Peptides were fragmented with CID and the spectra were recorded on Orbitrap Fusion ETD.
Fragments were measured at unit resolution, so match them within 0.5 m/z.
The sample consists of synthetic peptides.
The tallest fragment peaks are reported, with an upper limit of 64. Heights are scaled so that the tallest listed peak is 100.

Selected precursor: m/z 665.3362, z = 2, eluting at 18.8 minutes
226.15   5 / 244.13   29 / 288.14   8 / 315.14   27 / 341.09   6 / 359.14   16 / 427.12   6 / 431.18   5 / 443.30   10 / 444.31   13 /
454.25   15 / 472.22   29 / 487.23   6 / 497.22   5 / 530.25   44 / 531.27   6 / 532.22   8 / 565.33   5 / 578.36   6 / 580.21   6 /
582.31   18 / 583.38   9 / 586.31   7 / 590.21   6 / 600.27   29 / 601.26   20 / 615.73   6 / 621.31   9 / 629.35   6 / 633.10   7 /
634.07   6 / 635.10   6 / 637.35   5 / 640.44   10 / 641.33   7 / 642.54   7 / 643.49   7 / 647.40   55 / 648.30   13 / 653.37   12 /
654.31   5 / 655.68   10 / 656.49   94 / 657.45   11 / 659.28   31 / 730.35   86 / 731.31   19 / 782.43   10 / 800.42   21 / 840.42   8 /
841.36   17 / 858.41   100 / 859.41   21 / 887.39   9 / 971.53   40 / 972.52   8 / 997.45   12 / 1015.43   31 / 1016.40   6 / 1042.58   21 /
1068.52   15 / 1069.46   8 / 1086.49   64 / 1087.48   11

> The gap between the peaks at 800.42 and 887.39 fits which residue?
That is a gap of 86.97, so it matches serine (S) (residue mass 87.03).

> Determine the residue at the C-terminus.
Lysine, symbol K.

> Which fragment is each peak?
244.13 (y2 +PK); 315.14 (y3 +A); 443.30 (y4 +Q); 530.25 (y5 +S); 659.28 (y6 +E); 730.35 (y7 +A); 858.41 (y8 +Q); 971.53 (y9 +L); 1042.58 (y10 +A); 586.31 (y11(2+) +E); 288.14 (b3 +TGE); 359.14 (b4 +A); 472.22 (b5 +L); 600.27 (b6 +Q); 800.42 (b8 +AE); 887.39 (b9 +S); 1015.43 (b10 +Q); 1086.49 (b11 +A); 226.15 (y2-H2O); 840.42 (y8-H2O); 841.36 (y8-NH3); 341.09 (b4-H2O); 454.25 (b5-H2O); 582.31 (b6-H2O); 653.37 (b7-H2O); 782.43 (b8-H2O); 997.45 (b10-H2O); 1068.52 (b11-H2O); 444.31 (a5); 656.49 (precursor-H2O(2+)); 531.27 (y5 13C); 583.38 (b6-H2O 13C); 731.31 (y7 13C); 859.41 (y8 13C); 972.52 (y9 13C); 1016.40 (b10 13C); 1087.48 (b11 13C)

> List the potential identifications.
#1 TGEALQAESQAPK [99%]

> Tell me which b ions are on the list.
b3, b4, b5, b6, b8, b9, b10 and b11.

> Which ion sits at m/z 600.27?
The ion b6 accounts for m/z 600.27: the first 6 residues (TGEALQ), charge 1+.

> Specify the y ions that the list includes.
y2, y3, y4, y5, y6, y7, y8, y9, y10 and y11.